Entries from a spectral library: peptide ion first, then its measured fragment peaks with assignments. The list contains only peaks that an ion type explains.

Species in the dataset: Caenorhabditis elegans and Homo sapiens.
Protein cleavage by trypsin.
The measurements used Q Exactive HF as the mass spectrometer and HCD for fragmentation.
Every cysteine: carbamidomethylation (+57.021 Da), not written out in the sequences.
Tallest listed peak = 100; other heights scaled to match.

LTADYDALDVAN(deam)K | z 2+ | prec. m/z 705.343
129.10 72% y1-H2O
130.09 42% y1-NH3
136.08 100% imm. Y
147.11 63% y1
187.14 72% a2
197.13 82% b2-H2O
215.14 56% b2
262.14 34% y2
268.16 31% b3-H2O
288.12 24% internal TAD
333.18 23% y3
432.25 19% y4
547.27 17% y5
731.40 17% y7
846.42 23% y8
1124.51 14% y10
1195.55 17% y11
Probability correct: 98%